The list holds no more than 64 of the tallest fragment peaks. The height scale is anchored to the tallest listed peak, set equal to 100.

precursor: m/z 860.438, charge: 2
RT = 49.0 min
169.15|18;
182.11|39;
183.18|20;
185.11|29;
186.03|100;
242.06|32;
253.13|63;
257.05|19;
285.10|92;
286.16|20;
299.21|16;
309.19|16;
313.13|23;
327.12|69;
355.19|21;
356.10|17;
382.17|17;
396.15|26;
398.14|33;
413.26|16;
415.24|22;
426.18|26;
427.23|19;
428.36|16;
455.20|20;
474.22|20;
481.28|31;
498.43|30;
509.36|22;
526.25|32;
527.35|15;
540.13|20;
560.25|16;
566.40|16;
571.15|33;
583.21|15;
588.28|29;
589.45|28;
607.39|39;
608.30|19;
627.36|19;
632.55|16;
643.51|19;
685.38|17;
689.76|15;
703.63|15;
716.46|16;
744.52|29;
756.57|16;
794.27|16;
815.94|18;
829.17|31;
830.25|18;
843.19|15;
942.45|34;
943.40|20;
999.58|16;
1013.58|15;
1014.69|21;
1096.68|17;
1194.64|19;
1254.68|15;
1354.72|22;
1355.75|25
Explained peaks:
ion	m/z
y1	182.11
y2	253.13
y6	607.39
y11	1194.64
b2	186.03
b3	285.10
b4	398.14
b5	455.20
b6	526.25
b10	999.58
b14	1354.72
a3	257.05
b6+i	527.35
y6+i	608.30
Top candidate: GQVLGAPTQFNPSGIAY
Confidence: 99%
Next best: -
Modified residues: none
Molecular formula: C78H118N20O24
Monoisotopic mass: 1718.8628 Da
Backbone bonds with an ion: 10 of 16
Protein: Extracellular solute-binding protein family 1 (Ccel_2112, B8I424)
Taxon: Ruminiclostridium cellulolyticum
Measured neutral mass: 1718.861 Da
Peptide ends: one end was not made by the enzyme
Order not shown by the fragments: G1-Q2, P7-F10, P12-G14

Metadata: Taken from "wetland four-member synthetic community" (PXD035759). Conditions of this sample: organism: Ruminiclostridium cellulolyticum + Desulfovibrio vulgaris + Methanospirillum hungatei + Methanosaeta concilii; strain: H10 + Hildenborough + JF-1 + GP6; material: cells (quad-culture cell pellet); medium: modified VM medium with 10 g/L cellulose. Digestion was done with trypsin. Fragmentation by HCD; spectra measured on LTQ Orbitrap Elite. Low-resolution MS/MS; allow 0.5 m/z on fragment masses.